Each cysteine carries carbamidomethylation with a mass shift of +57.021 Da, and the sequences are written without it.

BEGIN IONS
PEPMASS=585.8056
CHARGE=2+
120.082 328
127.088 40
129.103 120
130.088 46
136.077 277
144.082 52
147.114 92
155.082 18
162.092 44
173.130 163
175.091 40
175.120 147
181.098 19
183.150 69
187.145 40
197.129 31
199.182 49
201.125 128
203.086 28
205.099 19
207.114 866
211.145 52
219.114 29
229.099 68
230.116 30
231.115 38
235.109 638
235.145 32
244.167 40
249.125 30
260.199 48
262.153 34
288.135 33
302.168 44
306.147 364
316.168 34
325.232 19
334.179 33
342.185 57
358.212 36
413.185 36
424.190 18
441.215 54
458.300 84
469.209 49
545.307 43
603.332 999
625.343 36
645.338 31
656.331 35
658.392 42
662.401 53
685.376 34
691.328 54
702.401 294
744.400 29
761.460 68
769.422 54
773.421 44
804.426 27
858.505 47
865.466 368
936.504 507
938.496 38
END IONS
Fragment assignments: 175.12 -> y1 +R; 262.15 -> y2 +S; 603.33 -> y5 +PML; 302.17 -> y5^2; 702.40 -> y6 +V; 865.47 -> y7 +Y; 936.50 -> y8 +A; 235.11 -> b2 +SF; 306.15 -> b3 +A; 469.21 -> b4 +Y; 358.21 -> y3-NH3; 685.38 -> y6-NH3; 288.14 -> b3-H2O; 207.11 -> a2; 441.22 -> a4; 173.13 -> internal LS-CO; 197.13 -> internal VP; 201.13 -> internal LS; 219.11 -> internal FA; 334.18 -> internal AYV; 342.19 -> internal PML; 120.08 -> F immonium; 136.08 -> Y immonium
Putative peptide: SFAYVPMLSR
Posterior probability: 99%
Runners-up: none found
Mass error: +5.4 ppm
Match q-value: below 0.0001
Measured neutral mass: 1169.597 Da
Residues whose order the peaks leave open: S1-F2, P6-L8

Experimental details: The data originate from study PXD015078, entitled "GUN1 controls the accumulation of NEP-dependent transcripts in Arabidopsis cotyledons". Sample: Arabidopsis thaliana. The sample: strain: Col-0; genotype: wild type; material: seedlings (cotyledons); treatment: lincomycin; time: 6 days after sowing; extract: soluble protein fraction. The digest was prepared with trypsin. Instrument used: Q Exactive.